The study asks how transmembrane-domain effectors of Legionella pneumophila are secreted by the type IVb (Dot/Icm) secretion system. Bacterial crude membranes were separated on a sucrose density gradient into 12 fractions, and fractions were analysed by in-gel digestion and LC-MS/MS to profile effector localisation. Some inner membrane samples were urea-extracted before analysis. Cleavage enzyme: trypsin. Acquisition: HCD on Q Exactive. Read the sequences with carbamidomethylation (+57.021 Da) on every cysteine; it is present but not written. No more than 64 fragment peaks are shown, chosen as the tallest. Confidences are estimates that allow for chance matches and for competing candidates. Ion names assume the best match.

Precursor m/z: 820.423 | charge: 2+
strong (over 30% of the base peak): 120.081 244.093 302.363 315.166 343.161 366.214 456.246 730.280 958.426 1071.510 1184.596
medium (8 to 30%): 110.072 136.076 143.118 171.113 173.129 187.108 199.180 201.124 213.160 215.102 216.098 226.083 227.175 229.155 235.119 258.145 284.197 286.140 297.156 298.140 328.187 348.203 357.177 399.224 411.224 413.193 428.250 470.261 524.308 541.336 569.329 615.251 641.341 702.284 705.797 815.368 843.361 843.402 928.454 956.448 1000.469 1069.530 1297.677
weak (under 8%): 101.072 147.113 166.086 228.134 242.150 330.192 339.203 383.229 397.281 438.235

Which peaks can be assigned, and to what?
y2 +PL: 229.16
y3 +H: 366.21
y5 +FQ: 641.34
y7 +SD: 843.40
y8 +D: 958.43
y9 +L: 1071.51
y10 +L: 1184.60
y11 +I: 1297.68
b3 +GDA: 244.09
b4 +V: 343.16
b5 +I: 456.25
b6 +L: 569.33
y3-H2O: 348.20
b3-H2O: 226.08
b5-H2O: 438.24
a3: 216.10
a4: 315.17
a5: 428.25
a6: 541.34
AV-CO internal: 143.12
AV internal: 171.11
IL-CO internal: 199.18
VI internal: 213.16
IL internal: 227.18
HP internal: 235.12
AVI internal: 284.20
DAV internal: 286.14
AVIL internal: 397.28
DAVI internal: 399.22
FQH internal: 413.19
immonium Q: 101.07
immonium H: 110.07
immonium F: 120.08

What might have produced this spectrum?
GDAVILLDSDFQHPL (confidence 0.99)

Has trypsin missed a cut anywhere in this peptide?
Missed cleavages: none.

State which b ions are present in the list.
b3, b4, b5 and b6.